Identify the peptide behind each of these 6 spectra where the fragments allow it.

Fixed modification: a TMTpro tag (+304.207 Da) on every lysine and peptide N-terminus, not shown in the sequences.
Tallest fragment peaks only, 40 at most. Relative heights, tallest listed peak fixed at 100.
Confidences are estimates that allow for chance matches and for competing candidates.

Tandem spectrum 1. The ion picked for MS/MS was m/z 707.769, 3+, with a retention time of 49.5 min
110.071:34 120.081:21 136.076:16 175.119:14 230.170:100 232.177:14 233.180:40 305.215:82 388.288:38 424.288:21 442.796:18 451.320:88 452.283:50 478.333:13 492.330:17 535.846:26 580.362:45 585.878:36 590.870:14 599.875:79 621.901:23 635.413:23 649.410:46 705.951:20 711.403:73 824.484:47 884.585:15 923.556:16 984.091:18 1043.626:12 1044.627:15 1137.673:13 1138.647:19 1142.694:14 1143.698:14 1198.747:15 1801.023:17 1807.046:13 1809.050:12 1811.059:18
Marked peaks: y1 = 451.320 | y2 = 580.362 | y3 = 711.403 | y4 = 824.484 | y5 = 923.556 | y7 = 1138.647 | b1 = 452.283 | b2 = 884.585 | b2 2+ = 442.796 | b3 2+ = 492.330 | b4 2+ = 535.846 | b5 = 1198.747 | b5 2+ = 599.875 | b6 2+ = 649.410 | b7 2+ = 705.951 | b5-H2O 2+ = 590.870 | a1 = 424.288 | imm F = 120.081 | cleaved tag = 305.215
Peptide call: FKVSQVIMEK (high)

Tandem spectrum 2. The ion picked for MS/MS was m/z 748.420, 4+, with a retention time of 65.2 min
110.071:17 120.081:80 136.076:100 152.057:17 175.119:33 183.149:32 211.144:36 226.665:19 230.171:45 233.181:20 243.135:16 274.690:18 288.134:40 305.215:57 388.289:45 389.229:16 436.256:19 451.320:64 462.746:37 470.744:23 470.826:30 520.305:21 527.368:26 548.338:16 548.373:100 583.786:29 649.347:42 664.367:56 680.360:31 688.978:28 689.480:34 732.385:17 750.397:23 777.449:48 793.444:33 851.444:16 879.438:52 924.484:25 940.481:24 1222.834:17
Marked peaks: y1 = 451.320 | y2 = 548.373 | y2 2+ = 274.690 | b1 = 436.256 | b3 = 664.367 | b4 = 777.449 | b5 = 924.484 | cleaved tag = 305.215
Peptide call: MLDLM[+15.9949]LEAVNNIKDAM[+15.9949]PK (fairly high)

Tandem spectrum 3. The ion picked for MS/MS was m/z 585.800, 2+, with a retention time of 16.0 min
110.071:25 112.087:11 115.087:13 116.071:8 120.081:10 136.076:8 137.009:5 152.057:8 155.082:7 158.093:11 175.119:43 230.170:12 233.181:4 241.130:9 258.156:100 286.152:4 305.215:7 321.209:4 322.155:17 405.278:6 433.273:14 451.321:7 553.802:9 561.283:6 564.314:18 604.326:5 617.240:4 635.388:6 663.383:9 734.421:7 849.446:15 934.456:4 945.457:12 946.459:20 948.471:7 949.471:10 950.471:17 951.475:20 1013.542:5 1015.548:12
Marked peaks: y1 = 175.119 | y2 = 322.155 | b1 = 433.273 | b2 = 564.314 | b3 = 663.383 | b4 = 734.421 | b5 = 849.446 | y1-NH3 = 158.093 | y2-CH4SO = 258.156 | a1 = 405.278 | a3 = 635.388 | precursor-CH4SO 2+ = 553.802 | imm R-NH3 = 112.087 | cleaved tag = 305.215
Peptide call: QMVADM[+15.9949]R (high)

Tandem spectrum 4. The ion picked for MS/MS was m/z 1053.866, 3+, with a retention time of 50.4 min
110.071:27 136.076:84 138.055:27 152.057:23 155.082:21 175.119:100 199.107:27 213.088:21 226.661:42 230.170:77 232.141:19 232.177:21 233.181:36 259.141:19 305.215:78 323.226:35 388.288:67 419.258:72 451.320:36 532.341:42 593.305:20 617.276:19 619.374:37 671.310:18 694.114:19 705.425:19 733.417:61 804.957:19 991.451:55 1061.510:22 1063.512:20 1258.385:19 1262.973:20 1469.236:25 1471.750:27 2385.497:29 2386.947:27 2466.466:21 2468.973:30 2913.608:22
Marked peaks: y1 = 175.119 | y8 = 1061.510 | b1 = 419.258 | b2 = 532.341 | b3 = 619.374 | b4 = 733.417 | y2-NH3 = 259.141 | a4 = 705.425 | imm Y = 136.076 | cleaved tag = 305.215
Peptide call: NLSNPEM[+15.9949]TSGSDKINYTYMLTR (fairly high)

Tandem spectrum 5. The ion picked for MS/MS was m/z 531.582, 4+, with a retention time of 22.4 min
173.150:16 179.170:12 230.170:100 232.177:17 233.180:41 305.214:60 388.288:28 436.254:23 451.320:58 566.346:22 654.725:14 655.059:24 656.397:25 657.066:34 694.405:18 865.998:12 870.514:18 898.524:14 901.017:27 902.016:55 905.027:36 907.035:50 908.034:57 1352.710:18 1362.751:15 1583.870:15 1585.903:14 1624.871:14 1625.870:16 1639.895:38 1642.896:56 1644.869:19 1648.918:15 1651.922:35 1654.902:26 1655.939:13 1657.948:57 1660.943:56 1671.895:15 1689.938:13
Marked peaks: y1 = 451.320 | y2 = 566.346 | y3 = 694.405 | b1 = 436.254 | b6-NH3 = 1655.939 | cleaved tag = 305.214
Peptide call: MKEKQDK (fairly high)

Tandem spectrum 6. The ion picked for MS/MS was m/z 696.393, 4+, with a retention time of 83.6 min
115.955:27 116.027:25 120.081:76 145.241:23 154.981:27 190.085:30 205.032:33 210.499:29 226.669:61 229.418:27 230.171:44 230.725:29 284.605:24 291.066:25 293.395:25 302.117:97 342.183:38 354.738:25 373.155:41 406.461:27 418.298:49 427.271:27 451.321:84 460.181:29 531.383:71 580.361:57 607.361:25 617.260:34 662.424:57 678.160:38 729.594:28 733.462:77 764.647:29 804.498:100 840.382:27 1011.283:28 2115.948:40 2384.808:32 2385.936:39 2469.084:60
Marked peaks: y1 = 451.321 | y2 = 580.361 | b1 = 418.298 | b2 = 531.383 | b3 = 662.424 | b4 = 733.462 | b5 = 804.498 | internal-PGM[+15.9949] = 302.117 | internal-PPF = 342.183 | internal-APGM[+15.9949] = 373.155 | imm F = 120.081
Peptide call: ILMAAPGM[+15.9949]AIPPFIMNTLEK (low); ILMAAPGMAIPPFIM[+15.9949]NTLEK (low)

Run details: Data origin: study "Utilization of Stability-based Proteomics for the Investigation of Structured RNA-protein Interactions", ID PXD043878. Sample from Homo sapiens. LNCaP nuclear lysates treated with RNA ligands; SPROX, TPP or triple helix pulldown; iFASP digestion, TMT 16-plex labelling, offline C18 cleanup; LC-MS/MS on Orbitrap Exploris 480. Conditions of this sample: strain: LNCaP; material: nuclear lysate. Proteolytic enzyme: trypsin. Tandem mass spectra were obtained on Orbitrap Exploris 480 by means of HCD fragmentation.